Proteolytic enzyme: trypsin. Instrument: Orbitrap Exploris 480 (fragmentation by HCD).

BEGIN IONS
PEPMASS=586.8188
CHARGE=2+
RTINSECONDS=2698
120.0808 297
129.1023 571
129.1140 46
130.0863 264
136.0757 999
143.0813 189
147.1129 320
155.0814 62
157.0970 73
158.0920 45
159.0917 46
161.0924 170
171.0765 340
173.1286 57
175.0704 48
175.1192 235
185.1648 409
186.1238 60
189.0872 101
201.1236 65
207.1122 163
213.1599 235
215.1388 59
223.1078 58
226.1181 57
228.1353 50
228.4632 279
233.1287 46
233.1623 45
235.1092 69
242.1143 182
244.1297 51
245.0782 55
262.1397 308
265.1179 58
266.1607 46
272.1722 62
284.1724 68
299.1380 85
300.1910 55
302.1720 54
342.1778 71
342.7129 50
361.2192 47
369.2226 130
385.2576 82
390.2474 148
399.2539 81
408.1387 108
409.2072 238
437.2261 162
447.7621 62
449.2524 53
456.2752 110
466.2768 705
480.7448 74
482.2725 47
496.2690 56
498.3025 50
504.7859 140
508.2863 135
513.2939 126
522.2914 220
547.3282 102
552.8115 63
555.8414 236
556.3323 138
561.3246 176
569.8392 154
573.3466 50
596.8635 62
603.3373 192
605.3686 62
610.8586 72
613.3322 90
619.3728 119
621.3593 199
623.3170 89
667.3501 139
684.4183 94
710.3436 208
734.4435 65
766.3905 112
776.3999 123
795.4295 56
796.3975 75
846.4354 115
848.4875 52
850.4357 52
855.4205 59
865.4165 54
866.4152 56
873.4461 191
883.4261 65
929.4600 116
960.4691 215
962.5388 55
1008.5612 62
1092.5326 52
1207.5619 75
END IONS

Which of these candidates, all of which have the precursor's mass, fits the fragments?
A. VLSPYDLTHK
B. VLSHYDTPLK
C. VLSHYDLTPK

A, sequence VLSPYDLTHK. The matched b and y ions number 11 for A, 7 for B and 8 for C.

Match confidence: 99%
Annotation: 136.0757 -> immonium Y, 129.1023 -> y1-H2O, 185.1648 -> a2, 147.1129 -> y1, 130.0863 -> y1-NH3, 213.1599 -> b2, 960.4691 -> y8, 873.4461 -> y7, 437.2261 -> y7++, 776.3999 -> y6, 613.3322 -> y5, 480.7448 -> y8++, 284.1724 -> y2, 300.1910 -> b3, 498.3025 -> y4, 266.1607 -> y2-H2O
Apparently also in the isolation window: STAYEDYYYHPPPR [z=3] - 175.1192 -> y1, 189.0872 -> b2, 272.1722 -> y2, 369.2226 -> y3, 466.2768 -> y4, 603.3373 -> y5, 929.4600 -> y7, 1092.5326 -> y8, 1207.5619 -> y9